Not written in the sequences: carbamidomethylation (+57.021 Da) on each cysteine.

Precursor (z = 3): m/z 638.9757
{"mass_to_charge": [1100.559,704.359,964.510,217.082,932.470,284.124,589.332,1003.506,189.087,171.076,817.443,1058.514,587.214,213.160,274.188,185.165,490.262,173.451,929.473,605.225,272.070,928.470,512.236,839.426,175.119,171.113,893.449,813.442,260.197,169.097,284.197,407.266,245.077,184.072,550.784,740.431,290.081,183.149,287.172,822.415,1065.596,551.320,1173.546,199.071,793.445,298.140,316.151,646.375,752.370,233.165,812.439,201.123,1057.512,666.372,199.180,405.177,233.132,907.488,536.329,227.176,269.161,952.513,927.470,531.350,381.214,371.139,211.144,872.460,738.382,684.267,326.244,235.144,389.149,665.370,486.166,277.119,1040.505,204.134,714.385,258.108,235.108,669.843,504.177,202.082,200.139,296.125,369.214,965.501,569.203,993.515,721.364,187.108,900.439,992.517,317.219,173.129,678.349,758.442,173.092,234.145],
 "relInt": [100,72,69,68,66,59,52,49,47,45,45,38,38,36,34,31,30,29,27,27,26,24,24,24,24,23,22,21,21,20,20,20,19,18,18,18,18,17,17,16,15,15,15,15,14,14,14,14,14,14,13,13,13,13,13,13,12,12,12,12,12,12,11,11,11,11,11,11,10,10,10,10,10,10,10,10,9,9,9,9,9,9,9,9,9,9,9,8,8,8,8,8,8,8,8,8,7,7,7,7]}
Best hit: ECVDTPIPADIDVSEVR (very high)
Chemical formula: C80H131N21O31S
Explained intensity: 38%
Bonds covered: 13 of 16
Source protein: Elongation factor G (fusA, D5REM4)
Residues: 191-207
Species: Fusobacterium nucleatum
Assignments: 175.119: y1 +R | 274.188: y2 +V | 490.262: y4 +SE | 589.332: y5 +V | 704.359: y6 +D | 817.443: y7 +I | 932.470: y8 +D | 1003.506: y9 +A | 1100.559: y10 +P | 550.784: y10^2 | 290.081: b2 +EC | 389.149: b3 +V | 504.177: b4 +D | 605.225: b5 +T | 272.070: b2-H2O | 371.139: b3-H2O | 486.166: b4-H2O | 587.214: b5-H2O | 684.267: b6-H2O | 284.124: int PAD | 298.140: int VDT-H2O | 316.151: int VDT | 512.236: int PADID

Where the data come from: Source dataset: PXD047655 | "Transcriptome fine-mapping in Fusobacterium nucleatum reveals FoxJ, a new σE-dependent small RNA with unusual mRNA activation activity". Taxon: Fusobacterium nucleatum subsp. nucleatum ATCC 23726. The peptides result from digestion with trypsin. Fragment spectra were generated by HCD and measured on Orbitrap Fusion.